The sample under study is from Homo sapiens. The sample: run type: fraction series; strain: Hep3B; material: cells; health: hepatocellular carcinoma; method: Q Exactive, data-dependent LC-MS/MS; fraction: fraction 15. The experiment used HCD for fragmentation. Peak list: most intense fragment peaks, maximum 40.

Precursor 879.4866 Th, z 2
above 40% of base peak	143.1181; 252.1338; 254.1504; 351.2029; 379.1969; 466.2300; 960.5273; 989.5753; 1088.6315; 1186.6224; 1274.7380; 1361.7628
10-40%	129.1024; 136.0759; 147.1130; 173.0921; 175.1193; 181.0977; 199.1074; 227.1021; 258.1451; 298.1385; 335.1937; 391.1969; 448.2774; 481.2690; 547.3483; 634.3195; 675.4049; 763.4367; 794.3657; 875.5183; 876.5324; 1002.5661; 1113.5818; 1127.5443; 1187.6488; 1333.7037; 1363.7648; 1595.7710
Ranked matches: {"EPAVSSVVNSIQVLTSK": "very strong"}
Modifications: none | Precursor error: +0.9 ppm | Bond coverage: 12 of 16 | Species: Homo sapiens
Peak labels: 1361.7628 (y13), 1088.6315 (y10), 989.5753 (y9), 379.1969 (b4-H2O), 466.2300 (b5-H2O), 1274.7380 (y12), 335.1937 (y3), 448.2774 (y4), 675.4049 (y6), 547.3483 (y5), 875.5183 (y8), 298.1385 (b3), 147.1130 (y1), 129.1024 (y1-H2O), 227.1021 (b2), 258.1451 (int AVS), 199.1074 (a2)